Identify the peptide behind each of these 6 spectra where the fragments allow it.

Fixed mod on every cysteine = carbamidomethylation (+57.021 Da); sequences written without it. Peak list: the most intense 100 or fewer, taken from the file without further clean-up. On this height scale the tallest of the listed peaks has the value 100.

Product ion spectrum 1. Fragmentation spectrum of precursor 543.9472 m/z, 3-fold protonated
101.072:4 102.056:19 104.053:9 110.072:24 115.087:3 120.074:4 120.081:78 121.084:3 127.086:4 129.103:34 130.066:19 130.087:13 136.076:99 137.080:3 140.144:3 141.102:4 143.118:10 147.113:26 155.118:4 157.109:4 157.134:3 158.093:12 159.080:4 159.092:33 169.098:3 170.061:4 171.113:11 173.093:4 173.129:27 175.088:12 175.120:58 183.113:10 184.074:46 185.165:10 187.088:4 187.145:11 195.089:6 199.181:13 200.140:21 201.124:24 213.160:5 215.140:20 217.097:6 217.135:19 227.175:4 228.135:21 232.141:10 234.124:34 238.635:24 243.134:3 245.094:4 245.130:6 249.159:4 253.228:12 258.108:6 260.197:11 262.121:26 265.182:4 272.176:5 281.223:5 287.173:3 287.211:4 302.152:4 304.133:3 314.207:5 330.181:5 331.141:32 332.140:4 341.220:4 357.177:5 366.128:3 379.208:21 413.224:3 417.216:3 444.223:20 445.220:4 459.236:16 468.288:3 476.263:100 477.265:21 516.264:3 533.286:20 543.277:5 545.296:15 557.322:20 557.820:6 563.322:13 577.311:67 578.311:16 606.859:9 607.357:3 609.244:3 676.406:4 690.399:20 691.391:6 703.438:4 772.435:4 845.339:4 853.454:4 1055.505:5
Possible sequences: {"NFSLISDYITPFGR": 0.99}
Theoretical neutral mass: 1628.8199 Da
Explained intensity: 58%
Backbone bonds with an ion: 9 of 13
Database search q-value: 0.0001
Order not fixed by the main ion series: N1-F2, S3-I5, S6-D7
Identified fragments:
476.263 → y4
136.076 → Imm-Y
120.081 → Imm-F
577.311 → y5
175.120 → y1
234.124 → a2
331.141 → b3-H2O
173.129 → int SL-CO
262.121 → b2
201.124 → int SL
238.635 → y4^2
379.208 → y3
477.265 → y4 13C
215.140 → int IT
444.223 → b4-H2O
690.399 → y6
217.135 → int PF-CO
459.236 → y4-NH3
578.311 → y5 13C
199.181 → int LI-CO
158.093 → y1-NH3
187.145 → int IT-CO
183.113 → int SL-H2O
232.141 → y2
245.130 → int PF
1055.505 → y9
314.207 → int SLI
245.094 → b2-NH3
853.454 → y7
302.152 → int PFG
157.109 → y1-H2O
227.175 → int LI
366.128 → int SDY
121.084 → Imm-F 13C
137.080 → Imm-Y 13C

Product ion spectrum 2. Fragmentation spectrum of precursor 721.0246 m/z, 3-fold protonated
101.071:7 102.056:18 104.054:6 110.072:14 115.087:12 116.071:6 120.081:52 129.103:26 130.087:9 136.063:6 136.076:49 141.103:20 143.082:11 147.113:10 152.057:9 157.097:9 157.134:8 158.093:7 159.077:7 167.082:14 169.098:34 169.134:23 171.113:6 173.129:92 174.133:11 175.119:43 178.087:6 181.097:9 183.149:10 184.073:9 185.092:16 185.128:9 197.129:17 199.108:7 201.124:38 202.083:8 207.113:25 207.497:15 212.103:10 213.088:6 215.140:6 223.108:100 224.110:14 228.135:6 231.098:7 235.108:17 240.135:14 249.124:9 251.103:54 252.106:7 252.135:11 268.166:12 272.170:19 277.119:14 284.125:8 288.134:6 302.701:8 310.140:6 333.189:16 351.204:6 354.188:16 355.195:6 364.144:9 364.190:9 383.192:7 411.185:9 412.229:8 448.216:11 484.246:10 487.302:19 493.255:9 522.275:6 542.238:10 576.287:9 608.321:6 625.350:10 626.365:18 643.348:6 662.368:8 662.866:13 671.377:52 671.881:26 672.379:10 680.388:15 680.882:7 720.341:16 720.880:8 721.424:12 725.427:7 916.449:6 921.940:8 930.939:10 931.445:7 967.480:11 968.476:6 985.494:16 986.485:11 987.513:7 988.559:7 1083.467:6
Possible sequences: {"SPLHSPLTASPSYVTLAS[Phospho]PR": 0.60, "SPLHSPLTASPSYVT[Phospho]LASPR": 0.25}
Identified fragments, assuming the first:
136.076 → Imm-Y
175.119 → y1
272.170 → y2
626.365 → y6-H3PO4
185.092 → b2
110.072 → Imm-H
167.082 → b2-H2O
986.485 → y8
157.097 → a2
412.229 → y4-H3PO4
158.093 → y1-NH3
725.427 → y7-H3PO4
522.275 → b5

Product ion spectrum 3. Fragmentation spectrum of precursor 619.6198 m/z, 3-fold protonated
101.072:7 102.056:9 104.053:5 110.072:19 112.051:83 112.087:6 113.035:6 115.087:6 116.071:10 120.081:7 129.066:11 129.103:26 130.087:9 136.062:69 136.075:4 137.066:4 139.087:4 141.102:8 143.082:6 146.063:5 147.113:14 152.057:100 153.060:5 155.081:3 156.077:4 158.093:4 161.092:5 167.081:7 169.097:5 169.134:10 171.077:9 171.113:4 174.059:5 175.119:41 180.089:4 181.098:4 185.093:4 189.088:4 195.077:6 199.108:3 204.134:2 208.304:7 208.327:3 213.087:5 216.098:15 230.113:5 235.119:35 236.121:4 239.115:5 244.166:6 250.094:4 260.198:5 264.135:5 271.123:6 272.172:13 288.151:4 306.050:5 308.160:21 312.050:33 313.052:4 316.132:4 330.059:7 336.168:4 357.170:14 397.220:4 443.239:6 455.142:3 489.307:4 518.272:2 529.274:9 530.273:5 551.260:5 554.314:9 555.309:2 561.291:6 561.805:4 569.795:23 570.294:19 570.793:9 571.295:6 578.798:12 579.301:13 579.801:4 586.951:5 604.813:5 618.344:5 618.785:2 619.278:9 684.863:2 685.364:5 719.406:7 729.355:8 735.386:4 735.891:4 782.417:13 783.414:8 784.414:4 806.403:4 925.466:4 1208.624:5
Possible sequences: {"TNPHTPPES[Phospho]PTETQIK": 0.90}
Theoretical neutral mass: 1855.8353 Da
Explained intensity: 14%
Backbone bonds with an ion: 6 of 15
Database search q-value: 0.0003
Order not fixed by the main ion series: T1-N2, P3-T5, P6-P10, T11-E12, T13-Q14
Identified fragments:
129.103 → y1-H2O
110.072 → Imm-H
216.098 → b2
147.113 → y1
130.087 → y1-NH3
102.056 → Imm-E
101.072 → Imm-Q
719.406 → y6
443.239 → y8-H3PO4^2
604.813 → y11-H3PO4^2
260.198 → y2
586.951 → parent-H3PO4^3
1208.624 → y11-H3PO4
551.260 → b5
489.307 → y4

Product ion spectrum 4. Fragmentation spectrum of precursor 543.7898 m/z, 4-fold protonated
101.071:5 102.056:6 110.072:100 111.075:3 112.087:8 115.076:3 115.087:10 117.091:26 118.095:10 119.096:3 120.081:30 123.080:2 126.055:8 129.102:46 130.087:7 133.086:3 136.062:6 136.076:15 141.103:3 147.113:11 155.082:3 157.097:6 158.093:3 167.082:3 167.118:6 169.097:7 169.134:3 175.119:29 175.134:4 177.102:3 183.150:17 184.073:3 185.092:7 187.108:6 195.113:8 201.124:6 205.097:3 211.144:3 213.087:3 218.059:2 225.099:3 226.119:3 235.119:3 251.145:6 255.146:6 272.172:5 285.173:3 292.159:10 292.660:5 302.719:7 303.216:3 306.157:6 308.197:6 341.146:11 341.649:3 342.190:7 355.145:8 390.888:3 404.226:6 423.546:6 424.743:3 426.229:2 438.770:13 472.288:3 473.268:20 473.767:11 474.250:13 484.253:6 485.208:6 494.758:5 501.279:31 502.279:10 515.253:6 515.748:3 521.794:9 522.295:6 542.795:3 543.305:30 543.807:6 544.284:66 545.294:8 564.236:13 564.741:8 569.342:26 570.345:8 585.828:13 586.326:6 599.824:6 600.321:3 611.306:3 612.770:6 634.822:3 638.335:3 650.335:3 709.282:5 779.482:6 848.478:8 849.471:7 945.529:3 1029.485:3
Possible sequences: {"GRSDS[Phospho]PLRHPIPPLPSLPR": 0.75, "GRS[Phospho]DSPLRHPIPPLPSLPR": 0.20}
Identified fragments, assuming the first:
110.072 → Imm-H
175.119 → y1
569.342 → y5
438.770 → y8^2
570.345 → y5 13C
112.087 → Imm-R-NH3
308.197 → int PIP
255.146 → y2-NH3
485.208 → b5-H3PO4
599.824 → b11-H3PO4^2
779.482 → y7
272.172 → y2
494.758 → b9-H3PO4^2
111.075 → Imm-H 13C
285.173 → y5^2
472.288 → y4
600.321 → b11-H3PO4^2 13C
158.093 → y1-NH3
426.229 → b8-H3PO4^2

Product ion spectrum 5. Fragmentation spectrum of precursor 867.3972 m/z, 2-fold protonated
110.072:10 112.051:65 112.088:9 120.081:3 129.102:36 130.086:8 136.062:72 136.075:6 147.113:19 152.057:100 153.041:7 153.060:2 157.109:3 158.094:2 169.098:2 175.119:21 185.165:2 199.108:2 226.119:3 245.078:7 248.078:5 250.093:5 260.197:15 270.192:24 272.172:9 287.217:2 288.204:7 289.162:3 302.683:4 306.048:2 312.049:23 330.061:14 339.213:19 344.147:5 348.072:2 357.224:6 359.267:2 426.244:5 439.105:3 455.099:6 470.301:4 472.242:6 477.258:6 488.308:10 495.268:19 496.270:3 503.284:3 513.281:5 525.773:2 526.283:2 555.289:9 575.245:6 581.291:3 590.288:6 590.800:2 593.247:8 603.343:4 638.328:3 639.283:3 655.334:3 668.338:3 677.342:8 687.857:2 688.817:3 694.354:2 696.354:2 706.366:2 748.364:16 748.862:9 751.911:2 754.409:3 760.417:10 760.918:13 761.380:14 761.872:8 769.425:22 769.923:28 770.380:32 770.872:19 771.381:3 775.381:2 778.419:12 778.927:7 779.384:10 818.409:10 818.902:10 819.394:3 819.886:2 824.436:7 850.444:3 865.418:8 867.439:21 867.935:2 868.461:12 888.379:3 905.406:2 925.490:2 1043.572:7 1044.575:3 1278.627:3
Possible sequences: {"RLSS[Phospho]S[Phospho]PNTKDEVIK": 0.65, "RLSS[Phospho]SPNT[Phospho]KDEVIK": 0.15, "RLSSS[Phospho]PNT[Phospho]KDEVIK": 0.15}
Identified fragments, assuming the first:
129.102 → y1-H2O
270.192 → b2
147.113 → y1
339.213 → b3-H2O
260.197 → y2
818.409 → parent-H3PO4^2
488.308 → y4
112.088 → Imm-R-NH3
593.247 → b5-H3PO4
130.086 → y1-NH3
1043.572 → y9
357.224 → b3
426.244 → b4-H3PO4
513.281 → y9-H2O^2
470.301 → y4-H2O
1044.575 → y9 13C
639.283 → b11-H3PO4^2
688.817 → b12-H3PO4^2
359.267 → y3

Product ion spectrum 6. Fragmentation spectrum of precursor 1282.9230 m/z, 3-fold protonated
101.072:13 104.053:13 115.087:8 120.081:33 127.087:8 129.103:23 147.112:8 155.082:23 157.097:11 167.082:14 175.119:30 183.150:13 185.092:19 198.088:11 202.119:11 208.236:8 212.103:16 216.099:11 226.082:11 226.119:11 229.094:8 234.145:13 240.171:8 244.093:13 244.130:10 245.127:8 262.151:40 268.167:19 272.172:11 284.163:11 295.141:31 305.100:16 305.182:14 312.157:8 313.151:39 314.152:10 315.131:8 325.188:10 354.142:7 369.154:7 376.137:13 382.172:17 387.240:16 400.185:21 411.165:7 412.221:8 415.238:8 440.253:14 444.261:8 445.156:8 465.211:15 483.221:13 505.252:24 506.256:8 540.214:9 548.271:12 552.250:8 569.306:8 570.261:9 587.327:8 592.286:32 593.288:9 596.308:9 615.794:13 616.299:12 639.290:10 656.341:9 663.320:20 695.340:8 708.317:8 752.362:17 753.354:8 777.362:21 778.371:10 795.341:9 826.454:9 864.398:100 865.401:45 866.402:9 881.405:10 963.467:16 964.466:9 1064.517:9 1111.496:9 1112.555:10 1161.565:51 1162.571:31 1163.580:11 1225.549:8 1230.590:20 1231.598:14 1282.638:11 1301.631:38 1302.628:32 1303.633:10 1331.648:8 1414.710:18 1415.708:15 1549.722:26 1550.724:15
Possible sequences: {"SSSAGGGGGNVQFGGPLGGS[Phospho]PVDKFPNLNTEEGFNEASK": 0.70, "S[Phospho]SSAGGGGGNVQFGGPLGGSPVDKFPNLNTEEGFNEASK": 0.10, "SSS[Phospho]AGGGGGNVQFGGPLGGSPVDKFPNLNTEEGFNEASK": 0.05, "SS[Phospho]SAGGGGGNVQFGGPLGGSPVDKFPNLNTEEGFNEASK": 0.05}
Identified fragments, assuming the first:
120.081 → Imm-F
1549.722 → y14
129.103 → y1-H2O
752.362 → y7
1550.724 → y14 13C
305.182 → y3
234.145 → y2
101.072 → Imm-Q
244.093 → b3-H2O
548.271 → y5
881.405 → y8
1111.496 → y10
147.112 → y1
315.131 → b4-H2O
1225.549 → y11
695.340 → y6

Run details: Species of origin: Neurospora crassa. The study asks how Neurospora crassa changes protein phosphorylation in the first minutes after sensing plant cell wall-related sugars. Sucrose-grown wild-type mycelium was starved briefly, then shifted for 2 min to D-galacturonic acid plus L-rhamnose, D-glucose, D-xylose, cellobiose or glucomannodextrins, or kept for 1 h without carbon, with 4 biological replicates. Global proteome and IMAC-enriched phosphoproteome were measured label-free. The proteins had been digested by trypsin. Spectra from Q Exactive.